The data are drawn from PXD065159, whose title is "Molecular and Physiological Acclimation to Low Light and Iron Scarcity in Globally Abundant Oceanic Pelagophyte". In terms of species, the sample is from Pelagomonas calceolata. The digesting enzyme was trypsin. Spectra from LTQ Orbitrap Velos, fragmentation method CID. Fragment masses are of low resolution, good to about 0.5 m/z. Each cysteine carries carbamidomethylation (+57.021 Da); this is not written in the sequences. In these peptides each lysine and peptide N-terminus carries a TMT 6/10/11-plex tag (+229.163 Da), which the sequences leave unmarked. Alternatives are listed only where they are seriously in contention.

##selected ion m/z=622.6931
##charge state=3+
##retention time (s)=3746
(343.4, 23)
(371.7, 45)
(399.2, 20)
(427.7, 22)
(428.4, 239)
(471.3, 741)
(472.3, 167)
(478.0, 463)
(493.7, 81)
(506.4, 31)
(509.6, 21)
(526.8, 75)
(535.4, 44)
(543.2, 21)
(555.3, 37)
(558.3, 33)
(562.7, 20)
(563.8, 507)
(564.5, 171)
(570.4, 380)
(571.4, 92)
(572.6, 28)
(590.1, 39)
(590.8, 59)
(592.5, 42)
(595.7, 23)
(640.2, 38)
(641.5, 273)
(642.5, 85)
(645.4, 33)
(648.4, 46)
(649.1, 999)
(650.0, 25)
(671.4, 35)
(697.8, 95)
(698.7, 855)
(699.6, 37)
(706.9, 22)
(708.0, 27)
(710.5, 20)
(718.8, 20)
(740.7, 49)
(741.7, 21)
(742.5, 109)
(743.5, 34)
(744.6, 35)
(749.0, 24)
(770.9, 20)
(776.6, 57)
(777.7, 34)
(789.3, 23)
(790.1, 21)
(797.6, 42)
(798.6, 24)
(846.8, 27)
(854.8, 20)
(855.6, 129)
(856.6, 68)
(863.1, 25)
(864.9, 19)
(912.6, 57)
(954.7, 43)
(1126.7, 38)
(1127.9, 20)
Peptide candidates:
1. AGDVVALVDGVAVPQAR, secure, 99%
Molecular formula: C79[13C]4H141N22[15N]O25
Precursor error: +0.1 ppm
Bonds covered: 10 of 16
Source protein: MBD domain-containing protein (PCAL00307_LOCUS19695, A0A7S4ECV6)
Location: 96-112
Measured neutral mass: 1865.057 Da
Order taken from the database: A1-D3, P14-R17
What each peak is: b7^2+ at 428.4 | y4 at 471.3 | y4 isotope at 472.3 | b8^2+ at 478.0 | y10^2+ at 506.4 | b9^2+ at 535.4 | b10^2+ at 563.8 | y5 at 570.4 | y5 isotope at 571.4 | y6 at 641.5 | y6 isotope at 642.5 | b12^2+ at 649.1 | b5 at 671.4 | y14^2+ at 697.8 | b13^2+ at 698.7 | b6 at 742.5 | b6 isotope at 743.5 | y8 at 797.6 | y8 isotope at 798.6 | b7 at 855.6 | b7 isotope at 856.6 | y9 at 912.6 | b8 at 954.7 | b10 at 1126.7